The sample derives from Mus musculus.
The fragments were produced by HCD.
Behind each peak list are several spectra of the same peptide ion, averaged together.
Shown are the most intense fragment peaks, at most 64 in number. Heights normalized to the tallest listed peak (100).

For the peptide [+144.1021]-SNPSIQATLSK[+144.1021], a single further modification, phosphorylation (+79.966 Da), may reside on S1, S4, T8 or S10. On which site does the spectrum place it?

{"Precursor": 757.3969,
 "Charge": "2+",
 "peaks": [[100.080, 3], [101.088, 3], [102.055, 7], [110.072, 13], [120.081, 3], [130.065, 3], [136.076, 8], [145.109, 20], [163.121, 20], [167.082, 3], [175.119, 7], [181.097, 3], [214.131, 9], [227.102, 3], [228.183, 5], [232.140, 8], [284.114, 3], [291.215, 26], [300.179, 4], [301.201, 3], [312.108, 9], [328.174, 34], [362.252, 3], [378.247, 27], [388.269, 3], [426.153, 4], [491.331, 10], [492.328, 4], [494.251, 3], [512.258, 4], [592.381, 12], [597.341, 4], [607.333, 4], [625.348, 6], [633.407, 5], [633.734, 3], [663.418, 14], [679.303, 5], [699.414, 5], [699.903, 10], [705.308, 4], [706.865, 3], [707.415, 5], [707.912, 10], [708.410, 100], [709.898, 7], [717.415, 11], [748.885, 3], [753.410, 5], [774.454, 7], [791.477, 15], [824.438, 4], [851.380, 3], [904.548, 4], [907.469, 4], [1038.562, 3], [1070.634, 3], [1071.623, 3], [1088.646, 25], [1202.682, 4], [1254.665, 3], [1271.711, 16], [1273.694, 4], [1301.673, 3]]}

b1 at 312.108, y9 at 1088.646 and y10 at 1202.682 can be explained by S1 but not by S4. S1 fits y5 at 663.418, y6 at 791.477 and y9 at 1088.646; the alternative, T8, fails to. Putting the modification on S1 matches y2 at 378.247, y6 at 791.477 and y9 at 1088.646; putting it on S10 does not. The answer is S1, corresponding to [+144.1021]-S[+79.9663]NPSIQATLSK[+144.1021].

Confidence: secure
Fragment annotation:
- whole tag, 145.109
- a1, 284.114
- y1, 291.215
- b1, 312.108
- b2-H3PO4, 328.174
- y2, 378.247
- b2, 426.153
- y3, 491.331
- y3 iso1, 492.328
- b4-H3PO4, 512.258
- y4, 592.381
- b5-H3PO4, 625.348
- y5, 663.418
- b5-H2O, 705.308
- p-H3PO4++, 708.410
- p-NH3++, 748.885
- b6-H3PO4, 753.410
- y6-NH3, 774.454
- y6, 791.477
- b7-H3PO4, 824.438
- b6, 851.380
- b9-H3PO4, 1038.562
- y9-H2O, 1070.634
- y9-NH3, 1071.623
- y9, 1088.646
- y10, 1202.682